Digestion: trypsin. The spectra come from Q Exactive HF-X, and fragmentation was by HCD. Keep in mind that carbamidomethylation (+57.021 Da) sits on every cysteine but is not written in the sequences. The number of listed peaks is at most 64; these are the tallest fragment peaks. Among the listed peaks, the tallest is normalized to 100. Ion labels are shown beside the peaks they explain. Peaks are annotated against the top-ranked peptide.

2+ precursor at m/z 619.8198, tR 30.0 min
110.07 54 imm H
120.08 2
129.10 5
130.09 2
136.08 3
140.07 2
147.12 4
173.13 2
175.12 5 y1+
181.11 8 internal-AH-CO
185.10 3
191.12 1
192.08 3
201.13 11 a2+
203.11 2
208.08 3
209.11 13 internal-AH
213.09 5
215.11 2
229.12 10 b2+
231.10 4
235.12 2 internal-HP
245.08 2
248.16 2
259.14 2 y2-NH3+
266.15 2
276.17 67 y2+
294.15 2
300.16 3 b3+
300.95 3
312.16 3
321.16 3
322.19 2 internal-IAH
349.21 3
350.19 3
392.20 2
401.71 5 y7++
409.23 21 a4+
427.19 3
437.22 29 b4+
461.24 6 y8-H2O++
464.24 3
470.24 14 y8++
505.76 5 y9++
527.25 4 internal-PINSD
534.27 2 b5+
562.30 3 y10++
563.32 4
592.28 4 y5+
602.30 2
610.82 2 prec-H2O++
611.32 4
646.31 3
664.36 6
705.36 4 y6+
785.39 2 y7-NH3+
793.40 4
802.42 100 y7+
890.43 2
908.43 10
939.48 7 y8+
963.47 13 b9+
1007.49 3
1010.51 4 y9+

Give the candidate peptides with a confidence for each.
DIAHPINSDTR (99%)
Apparently also in the isolation window: ETVDETVDTTK (2+, m/z 619.30): y1+ 147.12, b2+ 231.10, y2+ 248.16, y3+ 349.21, y4+ 464.24, y6+ 664.36, y7+ 793.40, y8+ 908.43